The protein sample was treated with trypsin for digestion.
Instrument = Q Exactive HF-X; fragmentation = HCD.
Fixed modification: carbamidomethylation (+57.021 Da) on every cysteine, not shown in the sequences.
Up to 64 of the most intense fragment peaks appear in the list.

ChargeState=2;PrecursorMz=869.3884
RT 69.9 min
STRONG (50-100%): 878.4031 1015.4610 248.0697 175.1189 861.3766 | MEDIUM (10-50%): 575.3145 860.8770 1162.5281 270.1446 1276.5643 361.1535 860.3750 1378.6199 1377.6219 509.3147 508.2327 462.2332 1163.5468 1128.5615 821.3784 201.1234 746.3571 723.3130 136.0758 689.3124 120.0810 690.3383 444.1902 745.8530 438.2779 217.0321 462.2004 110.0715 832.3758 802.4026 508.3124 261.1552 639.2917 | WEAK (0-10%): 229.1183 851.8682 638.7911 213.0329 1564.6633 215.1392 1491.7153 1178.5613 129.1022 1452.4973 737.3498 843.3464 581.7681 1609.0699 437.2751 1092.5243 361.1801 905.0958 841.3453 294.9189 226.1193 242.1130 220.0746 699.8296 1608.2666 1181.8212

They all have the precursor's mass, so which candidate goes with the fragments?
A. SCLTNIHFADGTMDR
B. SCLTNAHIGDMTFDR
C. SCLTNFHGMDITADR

Chosen: C (SCLTNFHGMDITADR).

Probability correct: 0.99
Matched peaks: 110.0715 is imm(H), 120.0810 is imm(F), 175.1189 is y1, 201.1234 is internal-DI-CO, 215.1392 is internal-LT, 220.0746 is a2, 229.1183 is internal-DI, 248.0697 is b2, 361.1535 is b3, 361.1801 is y3, 444.1902 is b4-H2O, 462.2004 is b4, 462.2332 is y4, 508.2327 is y9^2+, 575.3145 is y5, 581.7681 is y10^2+, 638.7911 is y11^2+, 639.2917 is y11^2+ M+1, 690.3383 is y6, 723.3130 is b6, 737.3498 is y13-NH3^2+, 745.8530 is y13^2+, 746.3571 is y13^2+ M+1, 821.3784 is y7, 832.3758 is a7, 843.3464 is b7-NH3, 860.3750 is b7, 860.8770 is prec-NH3^2+, 861.3766 is y8-NH3, 878.4031 is y8, 1015.4610 is y9, 1162.5281 is y10, 1377.6219 is y12, 1378.6199 is y12 M+1